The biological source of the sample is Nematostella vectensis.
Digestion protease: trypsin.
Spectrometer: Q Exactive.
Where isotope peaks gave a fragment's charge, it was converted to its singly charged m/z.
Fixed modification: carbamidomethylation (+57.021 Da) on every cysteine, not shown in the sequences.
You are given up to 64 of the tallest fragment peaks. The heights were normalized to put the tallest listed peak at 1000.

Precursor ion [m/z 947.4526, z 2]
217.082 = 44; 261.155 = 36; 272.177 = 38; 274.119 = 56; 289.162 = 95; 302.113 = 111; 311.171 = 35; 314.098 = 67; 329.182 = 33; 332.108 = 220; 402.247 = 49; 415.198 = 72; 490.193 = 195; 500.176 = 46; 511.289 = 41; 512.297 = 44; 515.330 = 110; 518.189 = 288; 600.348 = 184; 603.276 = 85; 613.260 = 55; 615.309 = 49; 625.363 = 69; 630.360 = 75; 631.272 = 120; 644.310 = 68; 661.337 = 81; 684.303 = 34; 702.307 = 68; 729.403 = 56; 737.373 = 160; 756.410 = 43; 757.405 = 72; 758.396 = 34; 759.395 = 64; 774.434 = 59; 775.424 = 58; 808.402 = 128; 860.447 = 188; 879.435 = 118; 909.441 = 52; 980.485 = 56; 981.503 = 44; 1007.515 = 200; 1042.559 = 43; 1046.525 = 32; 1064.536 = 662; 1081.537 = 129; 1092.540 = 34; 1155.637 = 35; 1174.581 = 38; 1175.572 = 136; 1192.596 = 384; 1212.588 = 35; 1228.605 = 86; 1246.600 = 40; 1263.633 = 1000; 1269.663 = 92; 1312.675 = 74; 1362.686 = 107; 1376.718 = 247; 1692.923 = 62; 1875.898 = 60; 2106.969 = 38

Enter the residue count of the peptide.
It has 16 residues.

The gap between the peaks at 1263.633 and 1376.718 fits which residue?
The two peaks differ by 113.085; this matches leucine or isoleucine (L/I), residue mass 113.084.

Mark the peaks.
289.162: y2 +NR; 402.247: y3 +I; 515.330: y4 +L; 630.360: y5 +D; 759.395: y6 +E; 860.447: y7 +T; 1007.515: y8 +F; 1064.536: y9 +G; 1192.596: y10 +Q; 1263.633: y11 +A; 1376.718: y12 +I; 217.082: b2 +SE; 332.108: b3 +D; 518.189: b4 +W; 631.272: b5 +I; 702.307: b6 +A; 1046.525: y9-H2O; 1174.581: y10-H2O; 1175.572: y10-NH3; 1246.600: y11-NH3; 314.098: b3-H2O; 500.176: b4-H2O; 613.260: b5-H2O; 684.303: b6-H2O; 490.193: a4; 603.276: a5; 274.119: int DW-CO; 302.113: int DW; 415.198: int DWI

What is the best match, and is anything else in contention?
{"SEDWIAQGFTEDLINR": "99%"}

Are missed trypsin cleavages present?
No missed sites.

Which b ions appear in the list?
b2, b3, b4, b5 and b6.